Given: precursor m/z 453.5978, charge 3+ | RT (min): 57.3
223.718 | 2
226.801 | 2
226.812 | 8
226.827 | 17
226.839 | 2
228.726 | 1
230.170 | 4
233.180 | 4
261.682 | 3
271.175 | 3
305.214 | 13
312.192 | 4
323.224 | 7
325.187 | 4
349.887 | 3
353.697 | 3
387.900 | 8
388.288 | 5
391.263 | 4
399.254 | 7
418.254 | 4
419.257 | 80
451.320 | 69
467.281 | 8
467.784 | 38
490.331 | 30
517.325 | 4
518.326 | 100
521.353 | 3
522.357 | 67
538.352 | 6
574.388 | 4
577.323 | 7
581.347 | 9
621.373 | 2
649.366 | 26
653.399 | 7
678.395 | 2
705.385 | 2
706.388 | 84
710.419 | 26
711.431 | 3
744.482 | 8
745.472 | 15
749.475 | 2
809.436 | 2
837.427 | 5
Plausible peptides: {"(+304.21)-NVMGMAK(+304.21)": "99%"}
Modified residues: a TMTpro tag on the N-terminus and a TMTpro tag on K7
Precursor error: +0.6 ppm
Intensity explained: 72%
Cleavages seen: 6 of 6
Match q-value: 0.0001
Precursor neutral mass: 1357.772 Da
Stretches of unproven order: none
Annotation:
261.682,y(2)++
305.214,tag ion
391.263,a(1)+
419.257,b(1)+
451.320,y(1)+
490.331,a(2)+
518.326,b(2)+
522.357,y(2)+
621.373,a(3)+
649.366,b(3)+
653.399,y(3)+
678.395,a(4)+
706.388,b(4)+
710.419,y(4)+
809.436,a(5)+
837.427,b(5)+

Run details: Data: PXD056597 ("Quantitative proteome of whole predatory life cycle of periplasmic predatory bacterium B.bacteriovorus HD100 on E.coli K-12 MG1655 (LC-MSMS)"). Sample organism: Bdellovibrio bacteriovorus HD100. Experimental condition: strain: HD100 and K-12 MG1655; material: cell pellet; genotype: wild type; medium: Ca/HEPES buffer. Protease for the digest: trypsin. Data were collected on Orbitrap Fusion Lumos.